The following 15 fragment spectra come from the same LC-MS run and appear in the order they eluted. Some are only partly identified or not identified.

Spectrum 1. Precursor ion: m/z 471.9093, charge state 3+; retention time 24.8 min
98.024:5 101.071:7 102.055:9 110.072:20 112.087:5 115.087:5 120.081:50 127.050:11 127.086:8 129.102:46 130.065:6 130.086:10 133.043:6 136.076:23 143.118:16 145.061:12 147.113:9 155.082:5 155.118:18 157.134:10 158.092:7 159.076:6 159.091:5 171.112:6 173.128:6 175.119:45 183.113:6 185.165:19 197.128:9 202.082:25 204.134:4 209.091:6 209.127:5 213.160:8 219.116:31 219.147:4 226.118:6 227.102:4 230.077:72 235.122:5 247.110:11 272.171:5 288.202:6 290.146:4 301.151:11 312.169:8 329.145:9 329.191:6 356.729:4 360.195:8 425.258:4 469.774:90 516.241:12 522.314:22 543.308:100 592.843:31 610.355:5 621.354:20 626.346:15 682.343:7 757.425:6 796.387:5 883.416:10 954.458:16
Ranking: {"M[Oxidation]VLVASNC[Carbamidomethyl]PHLR via the M+1 peak": "99%"}
Annotated peaks: 175.119 is y1+; 219.116 is a2+; 522.314 is y4+; 110.072 is immonium H; 954.458 is y8+; 247.110 is b2+; 883.416 is y7+; 360.195 is b3+; 158.092 is y1-NH3+; 682.343 is y5+; 133.043 is immonium C(cam); 288.202 is y2+; 183.113 is b2-CH4SO+; 112.087 is immonium R-NH3; 796.387 is y6+; 425.258 is y3+

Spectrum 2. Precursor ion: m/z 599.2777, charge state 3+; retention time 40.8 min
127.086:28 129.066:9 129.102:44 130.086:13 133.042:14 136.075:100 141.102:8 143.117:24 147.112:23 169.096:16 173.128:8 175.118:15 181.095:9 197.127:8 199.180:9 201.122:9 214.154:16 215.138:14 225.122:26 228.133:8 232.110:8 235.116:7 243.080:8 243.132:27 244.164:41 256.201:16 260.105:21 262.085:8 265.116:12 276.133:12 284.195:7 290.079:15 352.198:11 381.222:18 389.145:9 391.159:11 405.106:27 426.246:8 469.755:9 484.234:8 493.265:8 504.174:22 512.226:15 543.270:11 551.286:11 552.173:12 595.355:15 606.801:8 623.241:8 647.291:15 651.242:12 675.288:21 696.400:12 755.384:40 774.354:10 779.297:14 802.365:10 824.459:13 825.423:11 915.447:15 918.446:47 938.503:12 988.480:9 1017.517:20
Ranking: {"VC[Carbamidomethyl]EDFQVYC[Carbamidomethyl]TLHPK": "99%"}
Annotated peaks: 136.075 is immonium Y; 918.446 is y7+; 129.102 is y1-H2O+; 244.164 is y2+; 755.384 is y6+; 405.106 is int. C[Carbamidomethyl]ED; 147.112 is y1+; 504.174 is b4+; 260.105 is b2+; 1017.517 is y8+; 381.222 is y3+; 595.355 is y5+; 512.226 is int. C[Carbamidomethyl]TLH; 133.042 is immonium C(cam); 779.297 is b6+; 130.086 is y1-NH3+; 651.242 is b5+; 552.173 is int. C[Carbamidomethyl]EDF; 352.198 is int. TLH; 391.159 is int. DFQ; 389.145 is b3+; 232.110 is a2+

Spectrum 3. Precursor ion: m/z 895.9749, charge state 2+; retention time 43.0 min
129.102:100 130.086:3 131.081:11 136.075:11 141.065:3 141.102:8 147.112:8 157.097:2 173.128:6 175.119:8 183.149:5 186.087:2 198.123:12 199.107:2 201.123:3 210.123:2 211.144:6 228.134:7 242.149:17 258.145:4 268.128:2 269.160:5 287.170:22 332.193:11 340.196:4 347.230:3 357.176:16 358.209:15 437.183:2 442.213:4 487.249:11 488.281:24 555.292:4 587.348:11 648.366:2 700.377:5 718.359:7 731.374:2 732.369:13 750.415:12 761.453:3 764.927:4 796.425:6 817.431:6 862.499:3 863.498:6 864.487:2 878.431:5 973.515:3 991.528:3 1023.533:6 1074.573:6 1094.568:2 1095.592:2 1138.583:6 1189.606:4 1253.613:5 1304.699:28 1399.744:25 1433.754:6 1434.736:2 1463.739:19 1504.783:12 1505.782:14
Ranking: {"[Carbamidomethyl]-TKAEPLAC[Carbamidomethyl]IYVGVGQK": "70%", "something unlisted": "30%"}
Annotated peaks: 129.102 is y1-H2O+; 1304.699 is y12+; 488.281 is y5+; 287.170 is b2+; 358.209 is b3+; 1505.782 is y14+ isotope; 750.415 is y7+; 1504.783 is y14+; 136.075 is immonium Y; 332.193 is y3+; 487.249 is b4+; 131.081 is a1+; 587.348 is y6+; 147.112 is y1+; 718.359 is int. PLAC[Carbamidomethyl]IY; 863.498 is y8+; 1023.533 is y9+; 1433.754 is y13+; 269.160 is b2-H2O+; 258.145 is y2-NH3+; 555.292 is int. PLAC[Carbamidomethyl]I; 442.213 is int. PLAC[Carbamidomethyl]; 340.196 is b3-H2O+; 130.086 is y1-NH3+; 1094.568 is y10+; 437.183 is int. C[Carbamidomethyl]IY

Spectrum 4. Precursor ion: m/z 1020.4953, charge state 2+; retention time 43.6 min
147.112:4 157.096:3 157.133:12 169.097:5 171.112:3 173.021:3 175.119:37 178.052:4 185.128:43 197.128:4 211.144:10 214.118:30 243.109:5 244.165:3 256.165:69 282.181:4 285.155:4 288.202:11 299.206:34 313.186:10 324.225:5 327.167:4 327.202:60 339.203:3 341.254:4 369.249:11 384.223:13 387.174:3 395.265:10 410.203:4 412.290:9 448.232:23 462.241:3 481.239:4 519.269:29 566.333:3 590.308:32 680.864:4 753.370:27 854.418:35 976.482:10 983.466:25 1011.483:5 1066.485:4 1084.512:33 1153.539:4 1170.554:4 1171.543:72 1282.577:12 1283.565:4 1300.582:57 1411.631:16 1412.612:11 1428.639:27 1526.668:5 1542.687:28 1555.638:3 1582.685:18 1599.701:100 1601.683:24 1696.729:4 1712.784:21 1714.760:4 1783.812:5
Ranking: {"IAAALGNQESTETYAAC[Carbamidomethyl]IR via the M+1 peak": "99%"}
Annotated peaks: 1599.701 is y14+; 1171.543 is y10+; 256.165 is b3+; 327.202 is b4+; 1300.582 is y11+; 185.128 is b2+; 175.119 is y1+; 854.418 is y7+; 299.206 is a4+; 1084.512 is y9+; 590.308 is y5+; 214.118 is int. AAA; 519.269 is y4+; 1542.687 is y13+; 1428.639 is y12+; 753.370 is y6+; 983.466 is y8+; 448.232 is y3+; 1712.784 is y15+; 1582.685 is y14-NH3+; 157.133 is a2+; 1282.577 is y11-H2O+; 288.202 is y2+; 313.186 is int. AALG; 1783.812 is y16+; 1011.483 is p-NH3++; 243.109 is int. NQ; 1153.539 is y10-H2O+; 1283.565 is y11-NH3+; 285.155 is int. LGN; 171.112 is int. LG

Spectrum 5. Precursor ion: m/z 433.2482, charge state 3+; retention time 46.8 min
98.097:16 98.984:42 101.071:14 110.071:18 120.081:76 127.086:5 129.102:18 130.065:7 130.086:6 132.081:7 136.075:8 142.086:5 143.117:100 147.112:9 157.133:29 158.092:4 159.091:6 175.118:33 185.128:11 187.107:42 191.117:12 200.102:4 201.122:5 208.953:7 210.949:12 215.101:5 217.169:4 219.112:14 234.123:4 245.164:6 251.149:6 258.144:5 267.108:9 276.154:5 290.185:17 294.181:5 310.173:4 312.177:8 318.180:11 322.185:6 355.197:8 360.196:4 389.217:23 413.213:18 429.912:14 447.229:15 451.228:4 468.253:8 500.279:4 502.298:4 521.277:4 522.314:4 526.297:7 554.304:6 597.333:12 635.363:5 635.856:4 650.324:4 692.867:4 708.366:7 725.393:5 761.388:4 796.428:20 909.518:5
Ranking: {"[Carbamidomethyl]-IFAIAQALHEK": "70%", "something unlisted": "30%"}
Annotated peaks: 143.117 is a1+; 120.081 is immonium F; 157.133 is int. AI-CO; 389.217 is b3+; 796.428 is y7+; 129.102 is y1-H2O+; 110.071 is immonium H; 413.213 is y3+; 290.185 is a2+; 101.071 is immonium Q; 219.112 is int. FA; 191.117 is int. FA-CO; 597.333 is y5+; 185.128 is int. AI; 318.180 is b2+; 267.108 is int. HE; 147.112 is y1+; 526.297 is y4+; 708.366 is y6-NH3+; 130.086 is y1-NH3+; 322.185 is int. ALH; 251.149 is int. LH; 258.144 is y2-H2O+; 909.518 is y8+; 276.154 is y2+; 725.393 is y6+; 451.228 is int. ALHE; 502.298 is b4+; 200.102 is int. AQ

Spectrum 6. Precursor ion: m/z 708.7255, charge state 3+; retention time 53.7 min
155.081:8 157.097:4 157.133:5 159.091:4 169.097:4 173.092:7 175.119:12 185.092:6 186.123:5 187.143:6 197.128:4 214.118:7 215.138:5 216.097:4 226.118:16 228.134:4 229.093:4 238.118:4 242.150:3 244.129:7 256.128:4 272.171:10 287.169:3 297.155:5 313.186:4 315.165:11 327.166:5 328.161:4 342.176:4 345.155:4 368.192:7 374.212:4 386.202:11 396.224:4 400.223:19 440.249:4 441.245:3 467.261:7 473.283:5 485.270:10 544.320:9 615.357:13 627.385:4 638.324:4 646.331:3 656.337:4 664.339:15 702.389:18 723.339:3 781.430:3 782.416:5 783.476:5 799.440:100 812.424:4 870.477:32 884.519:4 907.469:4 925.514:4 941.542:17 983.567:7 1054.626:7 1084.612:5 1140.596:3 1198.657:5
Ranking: {"ATAAAVVNNLNTLAPSAAVQAR via the M+1 peak": "99%"}
Annotated peaks: 799.440 is y8+; 870.477 is y9+; 400.223 is y8++; 702.389 is y7+; 226.118 is b3-H2O+; 615.357 is y6+; 175.119 is y1+; 315.165 is b4+; 386.202 is b5+; 485.270 is b6+; 544.320 is y5+; 155.081 is b2-H2O+; 368.192 is b5-H2O+; 467.261 is b6-H2O+; 983.567 is y10+; 214.118 is int. VN; 244.129 is b3+; 173.092 is b2+; 187.143 is int. TL-CO; 185.092 is int. PS; 473.283 is y4+; 297.155 is b4-H2O+; 782.416 is y8-NH3+; 327.166 is int. APSA; 1084.612 is y11+; 1198.657 is y12+; 186.123 is int. VN-CO; 215.138 is int. TL; 157.097 is int. PS-CO; 238.118 is int. APS-H2O; 216.097 is int. NT; 374.212 is y3+; 256.128 is int. APS; 342.176 is int. NNL; 229.093 is int. NN; 313.186 is int. VVN; 328.161 is int. VNN; 169.097 is int. AP; 925.514 is b10+; 812.424 is b9+; 228.134 is int. NL; 197.128 is int. TL-H2O; 242.150 is int. AAV; 441.245 is int. VNNL; 287.169 is a4+; 781.430 is y8-H2O+; 1140.596 is b12+

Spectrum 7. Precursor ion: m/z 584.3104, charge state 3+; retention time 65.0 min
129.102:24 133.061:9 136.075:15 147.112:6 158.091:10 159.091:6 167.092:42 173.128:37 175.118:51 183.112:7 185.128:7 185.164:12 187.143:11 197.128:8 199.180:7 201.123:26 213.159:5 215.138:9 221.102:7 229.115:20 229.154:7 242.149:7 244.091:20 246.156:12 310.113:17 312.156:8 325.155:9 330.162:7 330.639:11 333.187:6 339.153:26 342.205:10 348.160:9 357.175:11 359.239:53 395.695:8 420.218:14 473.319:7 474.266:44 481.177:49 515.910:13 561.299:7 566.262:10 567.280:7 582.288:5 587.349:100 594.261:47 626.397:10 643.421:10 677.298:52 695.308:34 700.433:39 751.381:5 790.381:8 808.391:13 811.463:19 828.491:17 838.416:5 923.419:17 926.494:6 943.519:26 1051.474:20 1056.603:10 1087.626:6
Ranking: {"H[Carbamidomethyl]DGNLTLDQIIDIAR": "40%", "HD[Carbamidomethyl]GNLTLDQIIDIAR": "20%", "[Carbamidomethyl]-HDGNLTLDQIIDIAR": "15%", "something unlisted": "25%"}
The peaks do not settle the modification site.
Annotated peaks, taking the likeliest candidate: 587.349 is y5+; 359.239 is y3+; 677.298 is b6-H2O+; 175.118 is y1+; 481.177 is b4+; 594.261 is b5+; 474.266 is y4+; 167.092 is a1+; 700.433 is y6+; 695.308 is b6+; 339.153 is b6-H2O++; 943.519 is y8+; 201.123 is int. LD-CO; 229.115 is int. LD; 244.091 is int. DQ; 1051.474 is b9+; 811.463 is y7-NH3+; 923.419 is b8+; 828.491 is y7+; 310.113 is b2+; 808.391 is b7+; 246.156 is y2+; 187.143 is int. LT-CO; 357.175 is int. LDQ; 158.091 is y1-NH3+; 1056.603 is y9+; 342.205 is y6-NH3++; 215.138 is int. LT; 348.160 is b6++; 395.695 is b7-H2O++; 790.381 is b7-H2O+; 197.128 is int. LT-H2O; 312.156 is int. TLD-H2O; 185.128 is int. IA; 330.162 is int. TLD; 242.149 is int. QI; 926.494 is y8-NH3+

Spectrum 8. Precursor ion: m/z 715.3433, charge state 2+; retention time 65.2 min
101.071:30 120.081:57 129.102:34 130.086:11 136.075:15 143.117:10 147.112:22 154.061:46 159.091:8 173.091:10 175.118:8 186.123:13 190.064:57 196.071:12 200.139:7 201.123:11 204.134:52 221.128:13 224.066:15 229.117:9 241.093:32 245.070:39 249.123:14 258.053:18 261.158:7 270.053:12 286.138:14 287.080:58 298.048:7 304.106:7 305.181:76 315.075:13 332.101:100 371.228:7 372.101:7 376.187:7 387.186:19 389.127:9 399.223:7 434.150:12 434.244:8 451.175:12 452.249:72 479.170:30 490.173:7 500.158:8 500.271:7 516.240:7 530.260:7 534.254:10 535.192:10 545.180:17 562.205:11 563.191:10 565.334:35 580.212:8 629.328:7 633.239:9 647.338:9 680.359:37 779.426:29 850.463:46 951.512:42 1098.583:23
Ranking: {"[Carbamidomethyl]-C[Carbamidomethyl]NFTAVDIFTGK": "70%", "something unlisted": "30%"}
Annotated peaks: 332.101 is b2+; 305.181 is y3+; 452.249 is y4+; 120.081 is immonium F; 190.064 is a1+; 204.134 is y2+; 850.463 is y8+; 951.512 is y9+; 680.359 is y6+; 565.334 is y5+; 129.102 is y1-H2O+; 479.170 is b3+; 779.426 is y7+; 1098.583 is y10+; 147.112 is y1+; 387.186 is int. TAVD; 249.123 is int. FT; 286.138 is int. AVD; 186.123 is y2-H2O+; 221.128 is int. FT-CO; 315.075 is b2-NH3+; 451.175 is a3+; 562.205 is b4-H2O+; 201.123 is int. DI-CO; 130.086 is y1-NH3+; 173.091 is int. TA; 563.191 is b4-NH3+; 633.239 is b5-H2O+; 229.117 is int. DI; 580.212 is b4+; 304.106 is a2+; 399.223 is int. AVDI; 261.158 is int. IF; 376.187 is int. DIF

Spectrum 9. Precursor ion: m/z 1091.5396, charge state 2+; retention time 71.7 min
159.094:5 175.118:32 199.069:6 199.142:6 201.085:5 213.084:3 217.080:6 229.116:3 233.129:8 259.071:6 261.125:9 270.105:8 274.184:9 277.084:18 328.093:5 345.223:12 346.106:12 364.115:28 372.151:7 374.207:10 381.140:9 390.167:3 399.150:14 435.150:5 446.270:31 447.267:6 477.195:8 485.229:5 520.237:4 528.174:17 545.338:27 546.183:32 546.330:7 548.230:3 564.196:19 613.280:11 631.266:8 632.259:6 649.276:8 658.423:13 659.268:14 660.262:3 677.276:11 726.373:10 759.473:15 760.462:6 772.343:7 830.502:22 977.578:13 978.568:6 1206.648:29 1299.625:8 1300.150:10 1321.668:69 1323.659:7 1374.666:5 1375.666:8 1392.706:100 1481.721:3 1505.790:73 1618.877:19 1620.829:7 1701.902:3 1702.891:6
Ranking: {"EAAEM[Dioxidation]ILADDNFATIISAVR": "90%"}
Annotated peaks: 1392.706 is y13+; 1505.790 is y14+; 1321.668 is y12+; 546.183 is b5-H2O+; 175.118 is y1+; 1206.648 is y11+; 364.115 is int. AEM[Dioxidation]; 545.338 is y5+; 830.502 is y8+; 1618.877 is y15+; 564.196 is b5+; 759.473 is y7+; 659.268 is b6-H2O+; 658.423 is y6+; 977.578 is y9+; 345.223 is y3+; 346.106 is int. AEM[Dioxidation]-H2O; 677.276 is b6+; 274.184 is y2+; 1375.666 is y13-NH3+; 772.343 is b7-H2O+; 201.085 is b2+; 435.150 is int. AAEM[Dioxidation]

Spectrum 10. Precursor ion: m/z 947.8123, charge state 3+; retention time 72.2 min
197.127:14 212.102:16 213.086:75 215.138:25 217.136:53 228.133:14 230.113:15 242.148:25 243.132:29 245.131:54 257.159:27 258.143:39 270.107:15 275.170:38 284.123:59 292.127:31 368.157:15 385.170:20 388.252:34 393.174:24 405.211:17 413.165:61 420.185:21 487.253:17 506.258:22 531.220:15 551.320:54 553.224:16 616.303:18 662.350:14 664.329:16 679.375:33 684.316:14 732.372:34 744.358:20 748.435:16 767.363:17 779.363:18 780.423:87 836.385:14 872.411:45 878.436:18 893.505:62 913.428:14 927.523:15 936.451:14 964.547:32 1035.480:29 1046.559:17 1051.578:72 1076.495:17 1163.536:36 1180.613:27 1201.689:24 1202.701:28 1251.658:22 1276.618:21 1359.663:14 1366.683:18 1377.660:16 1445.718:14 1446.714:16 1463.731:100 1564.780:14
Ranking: {"LMLEEQQYQLTPDAESALTQYIQK via the M+1 peak": "90%"}
Annotated peaks: 1463.731 is y13+; 780.423 is y6+; 213.086 is int. PD; 1051.578 is y9+; 893.505 is y7+; 413.165 is int. PDAE; 284.123 is int. PDA; 551.320 is y4+; 245.131 is b2+; 217.136 is a2+; 872.411 is b7+; 258.143 is y2-NH3+; 275.170 is y2+; 1163.536 is b9+; 388.252 is y3+; 732.372 is y13++; 679.375 is y5+; 964.547 is y8+; 292.127 is int. QY; 1035.480 is b8+; 243.132 is int. LE; 1180.613 is y10+; 257.159 is y2-H2O+; 215.138 is int. LT; 242.148 is int. QL; 393.174 is int. TQY; 1251.658 is y11+; 506.258 is int. YQLT; 1276.618 is b10+; 420.185 is int. QQY; 385.170 is int. TPDA; 744.358 is b6+; 616.303 is b5+; 1366.683 is y12+; 487.253 is b4+; 405.211 is int. YQL; 212.102 is int. TQ-H2O; 1377.660 is b11+; 1446.714 is y13-NH3+; 230.113 is int. TQ; 197.127 is int. LT-H2O; 1564.780 is y14+; 662.350 is y5-NH3+; 1445.718 is y13-H2O+; 1359.663 is b11-H2O+

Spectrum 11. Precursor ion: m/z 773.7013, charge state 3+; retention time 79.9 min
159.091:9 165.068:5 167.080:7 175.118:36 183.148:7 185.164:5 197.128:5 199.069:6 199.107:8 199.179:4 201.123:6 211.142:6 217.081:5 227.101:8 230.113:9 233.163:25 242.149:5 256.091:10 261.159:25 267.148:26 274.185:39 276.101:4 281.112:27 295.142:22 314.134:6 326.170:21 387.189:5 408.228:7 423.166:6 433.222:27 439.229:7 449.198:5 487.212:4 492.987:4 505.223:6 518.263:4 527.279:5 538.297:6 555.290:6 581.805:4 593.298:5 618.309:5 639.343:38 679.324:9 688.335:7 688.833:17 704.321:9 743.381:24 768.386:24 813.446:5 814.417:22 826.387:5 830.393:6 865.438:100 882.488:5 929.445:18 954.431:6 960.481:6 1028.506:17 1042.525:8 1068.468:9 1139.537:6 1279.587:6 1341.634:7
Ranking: {"FLFFFM[Oxidation]QPSEYPETVYTR via the M+1 peak": "95%"}
Annotated peaks: 865.438 is y7+; 639.343 is y5+; 175.118 is y1+; 433.222 is y7++; 267.148 is int. FF-CO; 261.159 is b2+; 233.163 is a2+; 768.386 is y6+; 295.142 is int. FF; 1028.506 is y8+; 227.101 is int. PE; 199.107 is int. PE-CO; 439.229 is y3+; 408.228 is b3+; 1341.634 is y11+; 199.069 is int. SE-H2O; 538.297 is y4+; 423.166 is int. FM[Oxidation]Q; 201.123 is int. TV; 1139.537 is y9-H2O+; 555.290 is b4+; 314.134 is int. PSE; 217.081 is int. SE; 276.101 is int. M[Oxidation]Q

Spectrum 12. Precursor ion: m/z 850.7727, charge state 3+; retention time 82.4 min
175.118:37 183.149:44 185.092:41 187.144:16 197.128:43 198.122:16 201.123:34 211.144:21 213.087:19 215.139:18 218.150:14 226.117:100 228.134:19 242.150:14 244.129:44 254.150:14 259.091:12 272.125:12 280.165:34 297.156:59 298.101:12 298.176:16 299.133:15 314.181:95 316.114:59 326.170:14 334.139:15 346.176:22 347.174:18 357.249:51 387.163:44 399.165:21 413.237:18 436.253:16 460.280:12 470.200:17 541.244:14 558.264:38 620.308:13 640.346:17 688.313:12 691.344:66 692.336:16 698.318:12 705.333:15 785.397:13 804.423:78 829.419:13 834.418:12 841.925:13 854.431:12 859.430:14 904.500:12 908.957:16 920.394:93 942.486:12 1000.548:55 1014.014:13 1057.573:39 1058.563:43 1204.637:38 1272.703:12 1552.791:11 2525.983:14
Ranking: {"ITPSNIGYQEEIFGPVLAC[Carbamidomethyl]LEAK via the M+1 peak": "90%"}
Annotated peaks: 804.423 is y7+; 691.344 is y6+; 1000.548 is y9+; 197.128 is b2-H2O+; 1057.573 is y10+; 1204.637 is y11+; 201.123 is y2-NH3+; 346.176 is y6++; 215.139 is b2+; 187.144 is a2+; 299.133 is int. PSN; 218.150 is y2+; 254.150 is int. GPV; 620.308 is y5+; 460.280 is y4+

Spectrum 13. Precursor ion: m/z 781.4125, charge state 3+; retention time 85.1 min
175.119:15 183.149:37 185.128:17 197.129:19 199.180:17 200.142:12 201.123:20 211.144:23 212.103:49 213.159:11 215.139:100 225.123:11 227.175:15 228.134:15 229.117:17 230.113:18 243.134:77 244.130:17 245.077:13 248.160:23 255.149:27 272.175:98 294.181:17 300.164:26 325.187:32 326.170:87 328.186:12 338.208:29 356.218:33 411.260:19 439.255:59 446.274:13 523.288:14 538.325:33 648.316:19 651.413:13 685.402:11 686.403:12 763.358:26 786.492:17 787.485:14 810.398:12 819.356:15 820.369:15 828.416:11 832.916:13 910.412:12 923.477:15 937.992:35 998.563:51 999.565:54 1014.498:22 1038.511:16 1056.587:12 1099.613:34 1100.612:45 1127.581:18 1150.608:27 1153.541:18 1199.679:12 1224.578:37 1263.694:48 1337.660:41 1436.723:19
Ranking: {"QFDEWIPNLVTPDNLLVTAR via the M+1 peak": "70%", "something unlisted": "30%"}
Annotated peaks: 999.565 is y9+ isotope; 998.563 is y9+; 1100.612 is y10+ isotope; 1099.613 is y10+; 786.492 is y7+; 175.119 is y1+; 819.356 is b6+; 446.274 is y4+

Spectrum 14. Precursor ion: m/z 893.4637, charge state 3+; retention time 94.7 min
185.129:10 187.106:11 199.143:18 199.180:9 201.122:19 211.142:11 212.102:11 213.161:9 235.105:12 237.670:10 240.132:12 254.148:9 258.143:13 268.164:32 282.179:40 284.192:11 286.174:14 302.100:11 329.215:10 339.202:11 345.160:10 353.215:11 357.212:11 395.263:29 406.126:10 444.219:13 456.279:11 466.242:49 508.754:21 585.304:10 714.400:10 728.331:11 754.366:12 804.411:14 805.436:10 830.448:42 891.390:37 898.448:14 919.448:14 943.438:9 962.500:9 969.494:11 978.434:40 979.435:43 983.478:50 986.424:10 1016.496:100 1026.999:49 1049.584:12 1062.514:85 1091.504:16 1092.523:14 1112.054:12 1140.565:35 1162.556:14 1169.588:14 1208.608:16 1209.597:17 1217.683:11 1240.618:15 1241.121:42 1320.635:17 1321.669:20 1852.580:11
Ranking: unidentified

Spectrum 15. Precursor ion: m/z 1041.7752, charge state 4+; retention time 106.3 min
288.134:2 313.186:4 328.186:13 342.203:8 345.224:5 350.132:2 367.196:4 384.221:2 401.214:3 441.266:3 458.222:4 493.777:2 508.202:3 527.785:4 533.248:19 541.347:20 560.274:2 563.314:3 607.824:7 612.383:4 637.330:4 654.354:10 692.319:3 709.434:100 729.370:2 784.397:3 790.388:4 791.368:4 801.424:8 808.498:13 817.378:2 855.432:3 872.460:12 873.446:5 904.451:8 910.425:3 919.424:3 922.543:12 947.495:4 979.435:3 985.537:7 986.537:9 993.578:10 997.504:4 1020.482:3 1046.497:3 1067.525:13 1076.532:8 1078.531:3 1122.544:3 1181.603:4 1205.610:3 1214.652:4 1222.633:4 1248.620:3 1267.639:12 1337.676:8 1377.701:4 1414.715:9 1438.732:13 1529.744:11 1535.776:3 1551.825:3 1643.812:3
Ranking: {"QALAAQAFALSAAYDSAIATWFSEQLTDNDANVPAPVVAR": "40%", "something unlisted": "60%"}
Annotated peaks: 709.434 is y7+; 541.347 is y5+; 1438.732 is y14+; 808.498 is y8+; 922.543 is y9+; 872.460 is b9+; 654.354 is b7+; 993.578 is y10+; 986.537 is b10+ isotope; 1337.676 is y13+; 801.424 is b8+; 985.537 is b10+; 345.224 is y3+; 313.186 is b3+; 1214.652 is b13+; 612.383 is y6+; 637.330 is b7-NH3+; 458.222 is int. SEQL; 1222.633 is y12+; 367.196 is b4-NH3+; 1377.701 is b14+; 1248.620 is y23-H2O++; 784.397 is b8-NH3+; 1205.610 is y12-NH3+; 1551.825 is y15+; 855.432 is b9-NH3+; 384.221 is b4+; 350.132 is int. AYD; 288.134 is int. TW

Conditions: Source species: Phaeodactylum tricornutum. Experimental condition: material: cells. Enzymatic digestion was performed using trypsin. The spectra were recorded on Q Exactive Plus.